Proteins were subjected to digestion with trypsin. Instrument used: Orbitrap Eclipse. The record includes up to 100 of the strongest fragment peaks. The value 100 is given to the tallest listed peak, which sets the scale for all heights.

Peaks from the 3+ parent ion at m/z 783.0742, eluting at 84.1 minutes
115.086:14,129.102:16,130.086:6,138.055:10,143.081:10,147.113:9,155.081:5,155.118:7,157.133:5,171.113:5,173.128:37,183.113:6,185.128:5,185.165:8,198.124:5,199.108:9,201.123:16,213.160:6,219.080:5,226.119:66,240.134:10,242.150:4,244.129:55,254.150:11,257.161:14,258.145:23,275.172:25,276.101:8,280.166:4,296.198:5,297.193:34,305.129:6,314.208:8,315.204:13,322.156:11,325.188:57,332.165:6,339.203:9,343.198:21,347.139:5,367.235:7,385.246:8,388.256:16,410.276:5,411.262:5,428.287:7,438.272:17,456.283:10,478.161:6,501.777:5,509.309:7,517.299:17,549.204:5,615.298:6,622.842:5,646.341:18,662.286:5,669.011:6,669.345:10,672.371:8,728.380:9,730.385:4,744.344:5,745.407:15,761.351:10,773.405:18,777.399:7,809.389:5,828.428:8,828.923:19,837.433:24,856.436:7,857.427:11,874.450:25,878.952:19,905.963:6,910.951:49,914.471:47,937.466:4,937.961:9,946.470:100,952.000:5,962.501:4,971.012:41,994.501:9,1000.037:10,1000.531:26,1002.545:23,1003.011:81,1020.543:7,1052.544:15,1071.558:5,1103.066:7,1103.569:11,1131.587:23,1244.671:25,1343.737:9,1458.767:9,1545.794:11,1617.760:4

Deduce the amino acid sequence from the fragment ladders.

The precursor appears at m/z 783.0742 with charge 3+; its neutral mass is 2346.201 Da.

For the y series, read from the C-terminus and start from water plus a proton (19.018):
y1 147.113: +128.095 = K
y2 275.172: +128.059 = Q
y3 388.256: +113.084 = L/I
y4 517.299: +129.043 = E
y5 646.341: +129.042 = E
y6 745.407: +99.066 = V
y7 874.450: +129.043 = E
y8 1002.545: +128.095 = K
y9 1131.587: +129.042 = E
y10 1244.671: +113.084 = L/I
y11 1343.737: +99.066 = V
y12 1458.767: +115.030 = D
y13 1545.794: +87.027 = S
Last y -> MH+ (whole peptide): 801.41 = an unassigned stretch

Series: b; read from: N-terminus; start: a proton (1.007):
b2 143.081: +142.074 = maybe A + A
b3 244.129: +101.048 = T
b4 343.198: +99.069 = V
b5 456.283: +113.085 = L/I

From b 456.283, y 1545.794 and the neutral mass: 346.14 = an unassigned stretch

These steps get as far as [142.074]TVL[346.14]SDVLEKEVEELQK, leaving the gaps open. Mass does not tell L from I, so L stands for either.

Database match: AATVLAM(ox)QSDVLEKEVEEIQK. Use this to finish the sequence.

The gap of 142.074 is AA, calculated 142.074.
The gap of 346.14 is AM(ox)Q, calculated 346.131.
Total: 2346.199 Da calculated, 2346.201 Da from the precursor.

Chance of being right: 99%
Matched peaks:
y_1 147.113
y_2 275.172
y_3 388.256
y_4 517.299
y_5 646.341
y_6 745.407
y_7 874.450
y_8 1002.545
y_8++ 501.777
y_9 1131.587
y_10 1244.671
y_10++ 622.842
y_11 1343.737
y_11++ 672.371
y_12 1458.767
y_13 1545.794
y_13++ 773.405
y_14++ 837.433
y_15++ 910.951
y_16++ 946.470
y_17++ 1003.011
y_18++ 1052.544
y_19++ 1103.066
b_2 143.081
b_3 244.129
b_4 343.198
b_5 456.283
y_1-H2O 129.102
y_1-NH3 130.086
y_2-H2O 257.161
y_2-NH3 258.145
y_6-NH3 728.380
y_7-H2O 856.436
y_7-NH3 857.427
y_14-H2O++ 828.428
y_14-NH3++ 828.923
y_15-CH4SO++ 878.952
y_16-CH4SO++ 914.471
y_16-H2O++ 937.466
y_16-NH3++ 937.961
y_17-CH4SO++ 971.012
y_17-NH3++ 994.501
y_18-CH4SO++ 1020.543
b_3-H2O 226.119
b_4-H2O 325.188
b_5-H2O 438.272
b_6-H2O 509.309
a_2 115.086
a_4 315.204
a_5 428.287
parent-NH3+++ 777.399
int(LA-CO) 157.133
int(TV-CO) 173.128
int(TV-H2O) 183.113
int(LA) 185.128
int(VL-CO) 185.165
int(TV) 201.123
int(VL) 213.160
int(AM(ox)) 219.080
int(IQ) 242.150
int(M(ox)Q) 276.101
int(TVL-H2O) 296.198
int(TVL) 314.208
int(LAM(ox)) 332.165
int(AM(ox)Q) 347.139
int(ATVL) 385.246
int(M(ox)QSD) 478.161
y_19++ isotope 1103.569